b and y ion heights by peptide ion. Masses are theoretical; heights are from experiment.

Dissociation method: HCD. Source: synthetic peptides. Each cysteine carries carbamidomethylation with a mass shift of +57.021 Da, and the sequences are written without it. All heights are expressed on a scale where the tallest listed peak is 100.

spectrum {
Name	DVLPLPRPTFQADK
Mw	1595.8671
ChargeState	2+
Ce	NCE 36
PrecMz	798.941
# mass/charge;RA;label
147.113;27;y1
215.103;83;b2
262.140;27;y2
328.187;8;b3
333.177;17;y3
425.239;6;b4
461.235;2;y4
530.283;11;y9^2+
608.304;2;y5
635.351;43;y11^2+
691.893;12;y12^2+
806.404;11;y7
962.505;2;y8
1059.558;40;y9
1136.646;2;b10
1172.642;10;y10
1264.705;9;b11
1269.695;100;y11
1335.742;5;b12
1382.779;2;y12
1450.769;9;b13
}

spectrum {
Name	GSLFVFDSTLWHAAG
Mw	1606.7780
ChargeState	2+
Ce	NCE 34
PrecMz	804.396
# mass/charge;RA;label
145.061;4;b2
218.114;2;y3
258.145;79;b3
355.172;100;y4
405.213;45;b4
504.282;11;b5
541.252;39;y5
654.336;11;y6
755.383;7;y7
842.416;18;y8
957.442;20;y9
1104.511;54;y10
1203.579;21;y11
1350.648;5;y12
}

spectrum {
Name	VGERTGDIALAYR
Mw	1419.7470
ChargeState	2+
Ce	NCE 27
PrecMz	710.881
# mass/charge;RA;label
175.119;37;y1
286.140;9;b3
338.182;4;y2
409.219;6;y3
442.241;14;b4
450.233;5;b9^2+
506.775;4;b10^2+
522.303;4;y4
542.293;4;b11^2+
568.315;28;y10^2+
593.341;8;y5
661.347;4;y12^2+
706.425;100;y6
715.337;90;b7
821.452;3;y7
878.473;10;y8
899.458;10;b9
979.521;14;y9
1012.542;12;b10
1083.579;15;b11
1246.643;16;b12
1264.664;4;y11
}

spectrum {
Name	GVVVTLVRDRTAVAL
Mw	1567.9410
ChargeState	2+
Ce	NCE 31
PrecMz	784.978
# mass/charge;RA;label
132.102;10;y1
157.097;16;b2
203.139;26;y2
256.166;77;b3
355.234;16;b4
456.282;16;b5
548.335;26;b10^2+
557.341;10;y10^2+
569.366;10;b6
598.859;13;b11^2+
607.864;10;y11^2+
630.393;100;y6
634.378;19;b12^2+
657.399;13;y12^2+
683.912;39;b13^2+
706.933;10;y13^2+
719.430;52;b14^2+
745.420;23;y7
756.467;6;y14^2+
824.535;16;b8
939.562;71;b9
}

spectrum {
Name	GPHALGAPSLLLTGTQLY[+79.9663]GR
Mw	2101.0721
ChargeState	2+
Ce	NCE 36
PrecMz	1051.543
# mass/charge;RA;label
155.081;4;b2
175.119;10;y1
232.140;5;y2
292.140;100;b3
363.178;97;b4
475.170;12;y3
476.262;39;b5
533.283;34;b6
588.254;11;y4
604.320;81;b7
817.360;5;y6
874.382;34;y7
974.506;5;y18^2+
975.430;29;y8
1014.573;4;b11
1088.514;19;y9
1201.598;18;y10
1314.682;6;y11
1498.766;81;y13
1569.804;14;y14
1626.825;41;y15
1739.909;15;y16
1810.946;5;y17
}

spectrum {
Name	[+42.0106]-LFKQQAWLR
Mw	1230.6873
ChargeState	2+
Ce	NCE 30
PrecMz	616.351
# mass/charge;RA;label
175.119;19;y1
288.203;11;y2
303.170;7;b2
401.222;2;y6^2+
431.265;5;b3
465.269;46;y7^2+
474.282;17;y3
538.804;80;y8^2+
545.319;23;y4
559.324;9;b4
673.378;45;y5
687.382;5;b5
758.420;4;b6
801.437;100;y6
929.532;29;y7
944.499;2;b7
1057.583;2;b8
1076.600;10;y8
}

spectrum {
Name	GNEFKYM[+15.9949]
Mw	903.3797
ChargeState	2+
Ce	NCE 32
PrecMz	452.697
# mass/charge;RA;label
166.053;44;y1
172.072;54;b2
301.114;10;b3
302.644;4;y4^2+
329.117;83;y2
457.212;100;y3
604.280;53;y4
733.323;19;y5
}

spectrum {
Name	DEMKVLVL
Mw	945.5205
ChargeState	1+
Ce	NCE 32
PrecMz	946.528
# mass/charge;RA;label
231.170;3;y2
245.077;48;b2
376.117;27;b3
504.212;29;b4
603.281;100;b5
702.458;2;y6
716.365;59;b6
815.433;24;b7
}